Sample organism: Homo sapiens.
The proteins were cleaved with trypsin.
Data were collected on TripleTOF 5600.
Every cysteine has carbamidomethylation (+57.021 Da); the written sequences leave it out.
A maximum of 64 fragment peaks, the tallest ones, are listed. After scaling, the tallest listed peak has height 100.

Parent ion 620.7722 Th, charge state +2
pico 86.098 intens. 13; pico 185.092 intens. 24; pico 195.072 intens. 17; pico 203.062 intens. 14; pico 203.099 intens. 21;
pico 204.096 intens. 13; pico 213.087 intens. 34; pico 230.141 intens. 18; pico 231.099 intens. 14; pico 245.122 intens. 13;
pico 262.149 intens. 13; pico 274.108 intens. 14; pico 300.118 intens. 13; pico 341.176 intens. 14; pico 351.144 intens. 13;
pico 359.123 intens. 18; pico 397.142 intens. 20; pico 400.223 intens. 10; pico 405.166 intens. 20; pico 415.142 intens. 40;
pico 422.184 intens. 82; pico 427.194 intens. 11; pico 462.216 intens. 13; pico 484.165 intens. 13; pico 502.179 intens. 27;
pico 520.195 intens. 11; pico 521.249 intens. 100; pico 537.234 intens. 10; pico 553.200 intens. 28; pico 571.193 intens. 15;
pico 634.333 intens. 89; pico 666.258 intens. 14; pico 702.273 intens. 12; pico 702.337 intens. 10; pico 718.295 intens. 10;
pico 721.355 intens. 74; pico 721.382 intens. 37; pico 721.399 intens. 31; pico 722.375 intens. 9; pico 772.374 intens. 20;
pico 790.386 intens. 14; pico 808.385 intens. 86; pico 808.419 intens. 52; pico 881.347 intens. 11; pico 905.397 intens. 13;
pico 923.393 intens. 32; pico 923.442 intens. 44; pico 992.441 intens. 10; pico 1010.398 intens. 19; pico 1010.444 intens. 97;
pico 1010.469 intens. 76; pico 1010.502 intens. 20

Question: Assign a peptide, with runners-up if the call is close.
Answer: ETSDSSLVCSR
Match probability: 99%

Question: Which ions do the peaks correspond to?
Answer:
86.098,immonium L/I
203.099,a2
213.087,b2-H2O
231.099,b2
245.122,y2-NH3
262.149,y2
300.118,b3-H2O
415.142,b4-H2O
422.184,y3
462.216,y8++
502.179,b5-H2O
520.195,b5
521.249,y4
634.333,y5
721.355,y6
790.386,y7-H2O
808.385,y7
905.397,y8-H2O
923.442,y8
992.441,y9-H2O
1010.469,y9

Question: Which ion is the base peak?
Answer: That's y4 at m/z 521.249, in other words the last 4 residues (VCSR), charge 1+.

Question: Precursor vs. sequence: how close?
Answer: theoretical_mz=620.7773; error=-8.3 ppm.